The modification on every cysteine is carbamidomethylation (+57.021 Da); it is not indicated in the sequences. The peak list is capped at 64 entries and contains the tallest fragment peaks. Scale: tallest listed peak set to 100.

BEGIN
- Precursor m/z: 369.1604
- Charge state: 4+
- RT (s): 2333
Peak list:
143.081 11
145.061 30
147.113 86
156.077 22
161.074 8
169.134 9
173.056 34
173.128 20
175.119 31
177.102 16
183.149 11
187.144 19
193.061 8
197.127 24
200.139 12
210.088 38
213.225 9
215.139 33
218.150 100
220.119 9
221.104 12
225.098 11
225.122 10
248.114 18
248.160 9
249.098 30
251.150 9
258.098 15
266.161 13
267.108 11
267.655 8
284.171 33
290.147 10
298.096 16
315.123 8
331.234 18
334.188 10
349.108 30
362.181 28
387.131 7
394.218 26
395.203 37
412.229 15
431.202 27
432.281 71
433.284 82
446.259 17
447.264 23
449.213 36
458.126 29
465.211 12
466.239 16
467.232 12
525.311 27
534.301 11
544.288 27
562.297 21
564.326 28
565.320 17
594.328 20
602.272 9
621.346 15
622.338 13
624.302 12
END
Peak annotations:
y1: 147.113
y2: 218.150
y4: 465.211
y5: 602.272
b2: 298.096
b3: 458.126
y2-H2O: 200.139
Likeliest peptide: HCCPIGFHCSAK
Chance of being right: 99%
Chemical formula: C61H92N20O17S3
Theoretical neutral mass: 1472.6111 Da
Error: +0.9 ppm
Matched intensity: 18%
Backbone bonds with an ion: 6 of 11
From protein: Progranulin (Grn, P23785)
Precursor neutral mass: 1472.612 Da
Order not fixed by the main ion series: H1-C2, P4-F7, C9-S10

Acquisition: The sample originates from Rattus norvegicus. Proteins were cut into peptides with trypsin. MS instrument: Q Exactive | fragmentation: HCD.